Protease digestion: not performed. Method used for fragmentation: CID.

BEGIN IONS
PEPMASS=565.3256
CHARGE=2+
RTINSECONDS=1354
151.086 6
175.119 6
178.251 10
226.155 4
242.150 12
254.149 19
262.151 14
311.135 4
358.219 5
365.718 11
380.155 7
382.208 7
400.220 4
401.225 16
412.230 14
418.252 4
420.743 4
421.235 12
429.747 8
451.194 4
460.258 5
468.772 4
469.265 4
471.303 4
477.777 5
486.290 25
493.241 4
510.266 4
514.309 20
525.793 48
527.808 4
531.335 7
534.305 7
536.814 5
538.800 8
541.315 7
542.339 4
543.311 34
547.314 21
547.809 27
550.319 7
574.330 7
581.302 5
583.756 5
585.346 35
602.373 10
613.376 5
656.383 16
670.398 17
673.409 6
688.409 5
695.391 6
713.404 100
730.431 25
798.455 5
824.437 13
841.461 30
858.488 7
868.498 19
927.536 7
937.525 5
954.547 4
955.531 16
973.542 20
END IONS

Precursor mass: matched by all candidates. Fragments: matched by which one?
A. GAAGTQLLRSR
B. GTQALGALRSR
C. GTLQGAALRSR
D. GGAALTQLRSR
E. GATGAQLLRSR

GTLQGAALRSR, listed as C. Matches among the b and y ions: 7 for A, 9 for B, 15 for C, 7 for D and 7 for E.

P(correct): 0.99
Peak labels: 713.404 is y7-NH3+ | 585.346 is y5-NH3+ | 841.461 is y8-NH3+ | 730.431 is y7+ | 486.290 is y9++ | 514.309 is y4-NH3+ | 868.498 is b9+ | 254.149 is b3-H2O+ | 955.531 is b10+ | 656.383 is y6-NH3+ | 401.225 is y3-NH3+ | 262.151 is y2+ | 421.235 is y8-NH3++ | 242.150 is internal LQ | 365.718 is y7++ | 602.373 is y5+ | 429.747 is y8++ | 927.536 is a10+ | 531.335 is y4+ | 382.208 is b4-H2O+ | 858.488 is y8+ | 175.119 is y1+ | 673.409 is y6+ | 581.302 is b7-H2O+ | 477.777 is y9-NH3++ | 937.525 is b10-H2O+ | 536.814 is y10++ | 420.743 is y8-H2O++ | 510.266 is b6-H2O+ | 954.547 is y9-NH3+ | 527.808 is y10-H2O++ | 418.252 is y3+ | 400.220 is b4+ | 469.265 is b10-H2O++